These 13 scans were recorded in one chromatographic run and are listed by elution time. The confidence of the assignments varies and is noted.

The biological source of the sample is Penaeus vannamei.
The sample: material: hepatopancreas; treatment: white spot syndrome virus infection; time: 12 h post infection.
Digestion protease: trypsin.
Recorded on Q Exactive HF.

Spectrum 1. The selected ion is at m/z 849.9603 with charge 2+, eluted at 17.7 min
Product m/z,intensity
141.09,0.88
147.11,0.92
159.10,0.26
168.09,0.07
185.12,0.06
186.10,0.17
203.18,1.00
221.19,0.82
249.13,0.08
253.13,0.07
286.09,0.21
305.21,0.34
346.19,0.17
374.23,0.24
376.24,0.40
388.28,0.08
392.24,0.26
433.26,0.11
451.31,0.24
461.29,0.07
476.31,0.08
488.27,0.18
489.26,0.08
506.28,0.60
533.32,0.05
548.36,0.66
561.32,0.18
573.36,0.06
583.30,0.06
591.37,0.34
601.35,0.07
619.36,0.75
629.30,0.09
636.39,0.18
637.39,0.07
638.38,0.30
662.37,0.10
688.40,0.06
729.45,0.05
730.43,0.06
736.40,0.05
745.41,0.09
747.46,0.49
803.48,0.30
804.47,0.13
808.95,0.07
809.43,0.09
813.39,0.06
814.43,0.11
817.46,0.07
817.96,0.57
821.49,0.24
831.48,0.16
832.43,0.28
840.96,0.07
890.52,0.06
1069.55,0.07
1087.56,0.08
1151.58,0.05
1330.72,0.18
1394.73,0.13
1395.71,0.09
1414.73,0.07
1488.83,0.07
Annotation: y1 +K[+304.2054] (451.31), y2 +P (548.36), y5 +PGT (803.48), y6 +S (890.52), b1 +[+304.2054]-A (376.24), b2 +G (433.26), b3 +Q (561.32), b4 +T (662.37), b9 (1151.58), b5-CH4SO (745.41), b6-CH4SO (832.43), b9-CH4SO (1087.56), a3 (533.32), parent-CH4SO++ (817.96), parent-H2O++ (840.96)
Potential peptides:
- [+304.2054]-AGQTM[+15.9949]SPGTPK[+304.2054] (very high)
Species: Penaeus vannamei | Cleavage: one end was not made by the enzyme | Residues whose order the peaks leave open: P7-T9

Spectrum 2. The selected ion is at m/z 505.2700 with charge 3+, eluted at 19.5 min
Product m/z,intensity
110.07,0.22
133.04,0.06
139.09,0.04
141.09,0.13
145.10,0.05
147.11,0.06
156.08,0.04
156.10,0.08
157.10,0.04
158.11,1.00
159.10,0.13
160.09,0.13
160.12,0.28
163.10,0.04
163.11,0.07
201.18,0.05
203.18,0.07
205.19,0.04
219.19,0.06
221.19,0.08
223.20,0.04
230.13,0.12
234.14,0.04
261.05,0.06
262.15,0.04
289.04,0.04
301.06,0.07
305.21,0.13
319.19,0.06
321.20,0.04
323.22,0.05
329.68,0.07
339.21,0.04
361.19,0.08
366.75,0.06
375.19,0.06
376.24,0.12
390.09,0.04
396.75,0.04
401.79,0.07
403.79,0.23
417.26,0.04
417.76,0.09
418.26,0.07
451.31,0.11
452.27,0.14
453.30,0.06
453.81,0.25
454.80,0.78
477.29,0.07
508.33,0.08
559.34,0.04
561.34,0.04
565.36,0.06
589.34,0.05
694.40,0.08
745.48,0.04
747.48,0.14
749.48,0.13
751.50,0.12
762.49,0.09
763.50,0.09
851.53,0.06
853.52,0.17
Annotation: y1 +K[+304.2054] (451.31), y2 +N (565.36), y3 +E (694.40), b2 +[+304.2054]-FH (589.34), b3++ +C[+57.0215] (375.19), a2 (561.34), H immonium (110.07), C(cam) immonium (133.04)
Potential peptides:
- [+304.2054]-FHC[+57.0215]AENK[+304.2054] (moderate)

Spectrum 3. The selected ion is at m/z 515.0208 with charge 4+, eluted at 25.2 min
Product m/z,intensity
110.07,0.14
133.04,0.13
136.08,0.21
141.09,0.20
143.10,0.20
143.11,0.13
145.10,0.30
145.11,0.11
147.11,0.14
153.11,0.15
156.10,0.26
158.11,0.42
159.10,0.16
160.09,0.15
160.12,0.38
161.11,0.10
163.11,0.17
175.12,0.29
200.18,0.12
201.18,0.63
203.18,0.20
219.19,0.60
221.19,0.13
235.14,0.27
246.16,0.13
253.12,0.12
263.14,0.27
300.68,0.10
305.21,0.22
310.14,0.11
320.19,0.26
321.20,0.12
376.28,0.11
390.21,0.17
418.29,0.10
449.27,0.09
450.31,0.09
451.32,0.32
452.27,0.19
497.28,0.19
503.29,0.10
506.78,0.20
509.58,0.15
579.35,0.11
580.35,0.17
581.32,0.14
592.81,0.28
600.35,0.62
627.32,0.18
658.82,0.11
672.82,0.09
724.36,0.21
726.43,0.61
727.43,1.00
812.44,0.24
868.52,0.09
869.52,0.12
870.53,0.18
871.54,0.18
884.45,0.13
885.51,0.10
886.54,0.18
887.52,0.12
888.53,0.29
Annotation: y1 +R (175.12), y3 +SQ (390.21), y4 +I (503.29), y5 +P (600.35), y5++ (300.68), b2++ +[+304.2054]-C[+57.0215]K[+304.2054] (449.27), b3++ +N[+0.9840] (506.78), b5++ +GD (592.81), b6++ +C[+57.0215] (672.82), C(cam) immonium (133.04)
Potential peptides:
- [+304.2054]-C[+57.0215]K[+304.2054]N[+0.9840]GDC[+57.0215]IPISQR (high)
Species: Penaeus vannamei | Residues whose order the peaks leave open: C1-K2, G4-D5, S10-Q11

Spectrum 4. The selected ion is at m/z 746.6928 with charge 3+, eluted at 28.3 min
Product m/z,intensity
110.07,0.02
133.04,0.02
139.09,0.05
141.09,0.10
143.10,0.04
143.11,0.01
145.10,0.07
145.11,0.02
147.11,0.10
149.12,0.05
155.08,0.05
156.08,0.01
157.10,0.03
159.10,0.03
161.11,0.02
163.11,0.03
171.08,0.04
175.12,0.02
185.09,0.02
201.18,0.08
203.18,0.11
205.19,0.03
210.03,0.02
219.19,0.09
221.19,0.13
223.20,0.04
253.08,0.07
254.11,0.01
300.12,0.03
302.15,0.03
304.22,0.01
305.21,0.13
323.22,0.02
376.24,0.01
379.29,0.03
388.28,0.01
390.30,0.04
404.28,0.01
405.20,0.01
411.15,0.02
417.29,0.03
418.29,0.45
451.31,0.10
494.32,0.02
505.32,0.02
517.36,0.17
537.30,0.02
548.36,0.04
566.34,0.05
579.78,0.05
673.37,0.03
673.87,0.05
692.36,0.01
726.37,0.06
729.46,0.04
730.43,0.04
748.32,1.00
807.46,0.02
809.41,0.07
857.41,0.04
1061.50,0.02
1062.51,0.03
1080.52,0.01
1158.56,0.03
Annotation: y1 +K[+304.2054] (451.31), y2 +D (566.34), y3 +C[+57.0215] (726.37), y4 +M (857.41), y6 +GF (1061.50), y7 +P (1158.56), y7++ (579.78), b4 (809.41), b7 +PSS (1080.52), b7-H2O (1062.51), C(cam) immonium (133.04)
Potential peptides:
- TC[+57.0215]K[+304.2054]DPSSPGFMC[+57.0215]DK[+304.2054] (high)
Species: Penaeus vannamei | Residues whose order the peaks leave open: T1-D4, P5-S7, G9-F10

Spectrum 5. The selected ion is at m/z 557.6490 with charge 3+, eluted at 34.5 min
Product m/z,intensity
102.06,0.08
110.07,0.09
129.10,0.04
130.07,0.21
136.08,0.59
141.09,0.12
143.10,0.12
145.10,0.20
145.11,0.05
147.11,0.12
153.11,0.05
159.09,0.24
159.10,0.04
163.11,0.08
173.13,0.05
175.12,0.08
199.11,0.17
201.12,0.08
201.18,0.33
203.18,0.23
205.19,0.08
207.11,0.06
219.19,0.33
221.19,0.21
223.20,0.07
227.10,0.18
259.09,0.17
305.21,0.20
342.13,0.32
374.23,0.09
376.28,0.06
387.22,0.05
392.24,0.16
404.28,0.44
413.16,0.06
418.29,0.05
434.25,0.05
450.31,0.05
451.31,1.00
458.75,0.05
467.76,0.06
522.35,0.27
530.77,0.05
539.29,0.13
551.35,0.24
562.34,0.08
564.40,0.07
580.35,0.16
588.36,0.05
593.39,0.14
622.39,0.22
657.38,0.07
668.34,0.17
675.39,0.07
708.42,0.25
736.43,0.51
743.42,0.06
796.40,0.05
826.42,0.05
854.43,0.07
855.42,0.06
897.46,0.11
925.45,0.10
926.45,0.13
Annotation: y1 +K[+304.2054] (451.31), y2 +A (522.35), y3 +A (593.39), y4 +D (708.42), y6++ +PE (467.76), b1 +[+304.2054]-V (404.28), b2 +F (551.35), b3 +A (622.39), b4 +N (736.43), y6-H2O++ (458.75), a1 (376.28), int. PED (342.13), int. PEDA (413.16), E immonium (102.06)
Potential peptides:
- [+304.2054]-VFANPEDAAK[+304.2054] via the M+1 peak (very high)
Species: Penaeus vannamei | Residues whose order the peaks leave open: P5-E6

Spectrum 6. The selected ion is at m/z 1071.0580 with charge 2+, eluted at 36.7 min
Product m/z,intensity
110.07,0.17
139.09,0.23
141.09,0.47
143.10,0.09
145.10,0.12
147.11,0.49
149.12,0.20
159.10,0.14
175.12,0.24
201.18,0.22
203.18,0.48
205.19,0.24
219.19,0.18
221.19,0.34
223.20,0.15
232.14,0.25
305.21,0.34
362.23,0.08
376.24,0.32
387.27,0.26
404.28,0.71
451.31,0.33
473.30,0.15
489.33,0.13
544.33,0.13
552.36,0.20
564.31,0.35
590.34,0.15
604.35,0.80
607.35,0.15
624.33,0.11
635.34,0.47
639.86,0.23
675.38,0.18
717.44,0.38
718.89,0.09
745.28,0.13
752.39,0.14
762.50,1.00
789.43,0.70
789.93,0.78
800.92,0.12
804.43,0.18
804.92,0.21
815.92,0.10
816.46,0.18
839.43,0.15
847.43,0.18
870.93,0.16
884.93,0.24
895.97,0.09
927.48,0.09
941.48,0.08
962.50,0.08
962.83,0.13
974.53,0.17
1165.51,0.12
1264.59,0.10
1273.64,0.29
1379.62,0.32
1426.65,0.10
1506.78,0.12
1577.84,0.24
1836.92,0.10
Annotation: y1 +K[+304.2054] (451.31), y2 +T (552.36), y4 +PL (762.50), y11 (1506.78), y12 +A (1577.84), y12++ (789.43), b1 +[+304.2054]-V (404.28), b2 +C[+57.0215] (564.31), b3 +A (635.34), b5 +PD (847.43), b8 +C[+57.0215]TG (1165.51), b9 +V (1264.59), b10 +D (1379.62), a3 (607.35), y12++ iso1 (789.93)
Potential peptides:
- [+304.2054]-VC[+57.0215]APDC[+57.0215]TGVDPLTK[+304.2054] (very high)
Species: Penaeus vannamei | Cleavage: one end was not made by the enzyme | Residues whose order the peaks leave open: P4-D5, C6-G8, P11-L12

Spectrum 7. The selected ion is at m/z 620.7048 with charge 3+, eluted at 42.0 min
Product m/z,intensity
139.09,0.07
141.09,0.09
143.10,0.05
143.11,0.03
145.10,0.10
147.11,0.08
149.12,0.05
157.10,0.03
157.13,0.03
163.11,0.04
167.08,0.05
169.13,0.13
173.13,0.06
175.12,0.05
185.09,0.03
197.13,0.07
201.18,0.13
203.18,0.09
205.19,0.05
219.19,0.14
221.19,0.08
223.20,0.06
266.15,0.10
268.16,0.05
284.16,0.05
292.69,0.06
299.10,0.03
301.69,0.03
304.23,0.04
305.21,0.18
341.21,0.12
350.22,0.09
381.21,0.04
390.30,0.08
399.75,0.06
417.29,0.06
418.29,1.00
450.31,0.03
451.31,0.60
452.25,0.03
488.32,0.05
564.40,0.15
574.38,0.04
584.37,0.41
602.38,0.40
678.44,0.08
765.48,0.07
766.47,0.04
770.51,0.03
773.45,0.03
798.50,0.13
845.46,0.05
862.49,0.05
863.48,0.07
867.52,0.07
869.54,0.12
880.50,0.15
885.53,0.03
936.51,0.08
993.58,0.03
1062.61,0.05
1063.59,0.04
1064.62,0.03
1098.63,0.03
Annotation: y1 +K[+304.2054] (451.31), y2 +I (564.40), y3 +N (678.44), y4 +S (765.48), y5 +N[-17.0265] (862.49), y7 +SL (1062.61), b1 +[+304.2054]-L (418.29), b3 +PS (602.38), b5 +PV (798.50), b6 +S (885.53), y5-NH3 (845.46), b3-H2O (584.37), b6-H2O (867.52), a1 (390.30), a3 (574.38), a5 (770.51), int. PS-CO (157.10), int. PS-H2O (167.08), int. PV-CO (169.13), int. PS (185.09), int. PV (197.13), int. SPV-H2O (266.15), int. SPV (284.16), int. N[-17.0265]SN (299.10), int. PSPV (381.21)
Potential peptides:
- [+304.2054]-LPSPVSLN[-17.0265]SNIK[+304.2054] (moderate)

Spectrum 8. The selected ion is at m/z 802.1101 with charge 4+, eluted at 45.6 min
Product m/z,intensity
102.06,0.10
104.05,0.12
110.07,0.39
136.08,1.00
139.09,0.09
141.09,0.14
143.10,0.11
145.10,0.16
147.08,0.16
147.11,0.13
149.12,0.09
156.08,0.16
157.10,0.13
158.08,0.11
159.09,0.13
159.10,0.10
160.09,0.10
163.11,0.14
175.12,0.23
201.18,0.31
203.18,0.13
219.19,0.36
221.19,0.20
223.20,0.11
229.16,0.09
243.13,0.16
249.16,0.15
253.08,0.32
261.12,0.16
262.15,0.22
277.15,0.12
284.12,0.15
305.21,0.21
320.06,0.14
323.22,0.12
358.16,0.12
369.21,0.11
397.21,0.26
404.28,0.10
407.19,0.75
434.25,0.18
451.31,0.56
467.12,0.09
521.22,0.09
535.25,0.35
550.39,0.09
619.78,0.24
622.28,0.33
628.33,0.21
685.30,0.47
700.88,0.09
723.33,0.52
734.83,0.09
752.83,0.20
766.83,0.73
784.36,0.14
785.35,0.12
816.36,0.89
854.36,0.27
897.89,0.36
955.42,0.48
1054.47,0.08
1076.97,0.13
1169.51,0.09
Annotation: y1 +R (175.12), y2 +S (262.15), y5 +GSE (535.25), y6 +S (622.28), y7 +T (723.33), y8 +M (854.36), y9 +T (955.42), y10 +V (1054.47), y11 +D (1169.51), b1 +[+304.2054]-E (434.25), b17+++ (784.36), int. IED (358.16), E immonium (102.06), M immonium (104.05), H immonium (110.07), Y immonium (136.08)
Potential peptides:
- [+304.2054]-ESHPHDMN[+0.9840]MYVFIEDVTMTSGSESR via the M+1 peak (moderate)
- [+304.2054]-ESHPHDMNMYVFIEDVTMTSGSESR via the M+2 peak (very low)
The extra dalton could be deamidation or an isotope peak.
Species: Penaeus vannamei

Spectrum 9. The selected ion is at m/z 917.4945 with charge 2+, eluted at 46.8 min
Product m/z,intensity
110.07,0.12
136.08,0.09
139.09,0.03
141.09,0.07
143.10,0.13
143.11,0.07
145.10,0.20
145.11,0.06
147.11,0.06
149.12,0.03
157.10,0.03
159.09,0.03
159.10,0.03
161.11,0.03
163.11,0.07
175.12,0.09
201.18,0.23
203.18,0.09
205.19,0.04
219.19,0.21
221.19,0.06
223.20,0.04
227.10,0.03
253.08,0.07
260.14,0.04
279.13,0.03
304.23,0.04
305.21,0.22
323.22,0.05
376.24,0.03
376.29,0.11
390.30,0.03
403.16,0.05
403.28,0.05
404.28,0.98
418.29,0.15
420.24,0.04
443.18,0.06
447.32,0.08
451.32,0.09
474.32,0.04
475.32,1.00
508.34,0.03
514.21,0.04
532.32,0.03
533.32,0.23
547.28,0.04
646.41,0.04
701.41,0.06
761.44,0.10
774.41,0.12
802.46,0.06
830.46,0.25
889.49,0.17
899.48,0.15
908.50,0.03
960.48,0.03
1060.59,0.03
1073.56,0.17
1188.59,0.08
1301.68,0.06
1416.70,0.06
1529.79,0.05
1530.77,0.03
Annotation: y1 +R (175.12), y5 (547.28), y7 +IN (774.41), y9 +AD (960.48), y10 +I (1073.56), y11 +N[+0.9840] (1188.59), y12 +I (1301.68), y13 +D (1416.70), b1 +[+304.2054]-I (418.29), b2 +D (533.32), b3 +I (646.41), b4 +N[+0.9840] (761.44), b7 +IAD (1060.59), a1 (390.30), parent-H2O++ (908.50)
Potential peptides:
- [+304.2054]-IDIN[+0.9840]IADINPTSSR (very high)
Residues whose order the peaks leave open: A6-D7, I8-N9, P10-S13

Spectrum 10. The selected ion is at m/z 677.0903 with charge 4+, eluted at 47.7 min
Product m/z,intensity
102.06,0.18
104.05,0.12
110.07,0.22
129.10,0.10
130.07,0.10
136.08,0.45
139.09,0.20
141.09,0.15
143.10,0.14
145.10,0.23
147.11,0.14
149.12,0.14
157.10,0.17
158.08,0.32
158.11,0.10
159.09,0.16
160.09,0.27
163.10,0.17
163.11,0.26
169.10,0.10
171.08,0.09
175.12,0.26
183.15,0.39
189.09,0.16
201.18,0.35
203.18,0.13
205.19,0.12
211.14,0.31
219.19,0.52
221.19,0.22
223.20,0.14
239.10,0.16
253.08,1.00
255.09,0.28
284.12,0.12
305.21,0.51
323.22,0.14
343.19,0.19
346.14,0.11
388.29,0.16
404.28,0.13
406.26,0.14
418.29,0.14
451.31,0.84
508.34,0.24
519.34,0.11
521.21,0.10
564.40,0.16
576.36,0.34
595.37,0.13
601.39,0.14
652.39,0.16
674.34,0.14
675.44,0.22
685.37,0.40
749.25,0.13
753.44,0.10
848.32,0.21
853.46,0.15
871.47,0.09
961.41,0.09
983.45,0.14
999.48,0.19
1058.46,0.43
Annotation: y1 +K[+304.2054] (451.31), y2 +G (508.34), y3 +S (595.37), y4 +G (652.39), y5 +T (753.44), b1 +[+304.2054]-T (406.26), b2 +I (519.34), b3 +G (576.36), E immonium (102.06)
Potential peptides:
- [+304.2054]-TIGVSDDSFN[+0.9840]TFFSETGSGK[+304.2054] (moderate)
- [+304.2054]-TIGVSDDSFNTFFSETGSGK[+304.2054] via the M+1 peak (very low)
The extra dalton could be deamidation or an isotope peak.
Species: Penaeus vannamei

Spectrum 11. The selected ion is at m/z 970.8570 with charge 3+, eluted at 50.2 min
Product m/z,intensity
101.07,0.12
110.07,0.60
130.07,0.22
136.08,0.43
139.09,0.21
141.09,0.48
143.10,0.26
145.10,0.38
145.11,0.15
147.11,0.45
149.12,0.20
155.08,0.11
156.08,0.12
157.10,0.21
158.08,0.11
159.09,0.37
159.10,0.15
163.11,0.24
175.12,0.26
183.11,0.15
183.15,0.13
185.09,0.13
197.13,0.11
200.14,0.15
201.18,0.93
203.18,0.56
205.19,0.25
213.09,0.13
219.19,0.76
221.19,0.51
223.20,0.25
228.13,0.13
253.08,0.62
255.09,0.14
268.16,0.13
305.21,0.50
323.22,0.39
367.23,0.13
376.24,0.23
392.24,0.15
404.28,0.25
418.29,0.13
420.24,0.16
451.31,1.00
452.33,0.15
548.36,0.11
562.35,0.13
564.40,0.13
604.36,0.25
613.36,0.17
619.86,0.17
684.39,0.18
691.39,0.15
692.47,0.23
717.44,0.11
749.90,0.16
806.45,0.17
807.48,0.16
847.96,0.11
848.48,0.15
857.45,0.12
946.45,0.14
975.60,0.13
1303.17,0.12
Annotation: y1 +K[+304.2054] (451.31), y2 +L (564.40), y3 +Q (692.47), y4 +D (807.48), b1 +[+304.2054]-S (392.24), b4 +LAD (691.39), b5++ +K[+304.2054] (562.35), b6++ +D (619.86), b7++ +E (684.39), b8++ +M (749.90), b9++ +L (806.45), b10-H2O++ (847.96), a3 (548.36), Q immonium (101.07)
Potential peptides:
- [+304.2054]-SLADK[+304.2054]DEMLTMMQDQLK[+304.2054] via the M+1 peak (very high)
Species: Penaeus vannamei | Residues whose order the peaks leave open: L2-D4, T10-Q13

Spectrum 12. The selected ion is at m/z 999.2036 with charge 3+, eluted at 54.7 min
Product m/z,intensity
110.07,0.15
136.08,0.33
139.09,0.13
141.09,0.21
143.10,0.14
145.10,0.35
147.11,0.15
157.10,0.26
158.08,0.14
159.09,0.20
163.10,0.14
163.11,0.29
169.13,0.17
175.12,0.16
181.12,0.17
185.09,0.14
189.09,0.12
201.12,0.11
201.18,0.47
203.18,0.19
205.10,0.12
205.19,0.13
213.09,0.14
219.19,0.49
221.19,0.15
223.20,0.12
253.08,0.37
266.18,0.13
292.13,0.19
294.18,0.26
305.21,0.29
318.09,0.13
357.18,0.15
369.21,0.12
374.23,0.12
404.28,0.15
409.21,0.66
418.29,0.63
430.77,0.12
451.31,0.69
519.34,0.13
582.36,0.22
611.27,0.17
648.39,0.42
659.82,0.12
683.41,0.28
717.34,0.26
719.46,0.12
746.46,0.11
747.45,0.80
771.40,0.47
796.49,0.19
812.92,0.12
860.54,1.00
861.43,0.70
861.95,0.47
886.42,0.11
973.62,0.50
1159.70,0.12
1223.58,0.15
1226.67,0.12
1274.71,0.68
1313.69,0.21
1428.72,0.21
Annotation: y1 +K[+304.2054] (451.31), y2 +M (582.36), y3 +T (683.41), y4 +L (796.49), y8 (1226.67), y9 +S (1313.69), y10 +N[+0.9840] (1428.72), y12++ +PV (812.92), b1 +[+304.2054]-L (418.29), b2 +T (519.34), b3 +E (648.39), b4 +V (747.45), b5 +L (860.54), b6 +I (973.62), b9 +GED (1274.71), a4 (719.46), int. PPV (294.18), int. N[+0.9840]SD (318.09), int. DPPV (409.21), int. PPVN[+0.9840]SD (611.27)
Potential peptides:
- [+304.2054]-LTEVLIGEDPPVN[+0.9840]SDISDLTMK[+304.2054] (high)
Residues whose order the peaks leave open: G7-D9, P11-V12, D15-D18

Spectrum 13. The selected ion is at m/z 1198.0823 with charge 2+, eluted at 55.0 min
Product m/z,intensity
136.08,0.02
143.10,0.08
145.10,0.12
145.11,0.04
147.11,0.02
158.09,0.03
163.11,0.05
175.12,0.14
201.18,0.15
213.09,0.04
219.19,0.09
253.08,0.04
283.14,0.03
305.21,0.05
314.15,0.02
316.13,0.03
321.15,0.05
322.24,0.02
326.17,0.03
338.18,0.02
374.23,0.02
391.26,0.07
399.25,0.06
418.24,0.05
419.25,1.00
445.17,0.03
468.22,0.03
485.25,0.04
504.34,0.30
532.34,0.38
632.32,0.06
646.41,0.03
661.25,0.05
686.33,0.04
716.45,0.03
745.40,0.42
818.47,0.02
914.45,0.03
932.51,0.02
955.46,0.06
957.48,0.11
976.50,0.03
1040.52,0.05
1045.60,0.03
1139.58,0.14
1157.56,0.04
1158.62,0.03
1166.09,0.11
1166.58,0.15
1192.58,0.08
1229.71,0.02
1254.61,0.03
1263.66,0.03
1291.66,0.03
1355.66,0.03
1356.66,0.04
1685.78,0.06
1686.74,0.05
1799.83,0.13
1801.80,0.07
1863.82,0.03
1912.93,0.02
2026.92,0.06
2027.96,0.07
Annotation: y1 +R (175.12), y2 +Y (338.18), y3 +F (485.25), y4 +F (632.32), y5 +L (745.40), y7 +PD (957.48), y14 (1863.82), b1 +[+304.2054]-N (419.25), b2 +L (532.34), b5 +PW[+31.9898]E (976.50), b7 +TD (1192.58), b8 +V (1291.66), y1-NH3 (158.09), y2-NH3 (321.15), y3-NH3 (468.22), y8-CH4SO (1040.52), y9-CH4SO (1139.58), y10-CH4SO (1254.61), y11-CH4SO (1355.66), y14-CH4SO (1799.83), a1 (391.26), a2 (504.34), a8 (1263.66), int. PD (213.09), int. PW[+31.9898] (316.13), int. PDL (326.17), int. PW[+31.9898]E (445.17), int. PW[+31.9898]ETD (661.25), Y immonium (136.08), y11-CH4SO iso1 (1356.66)
Potential peptides:
- [+304.2054]-NLPW[+31.9898]ETDVM[+15.9949]PDLFFYR (high)
Residues whose order the peaks leave open: P3-E5, T6-D7, P10-D11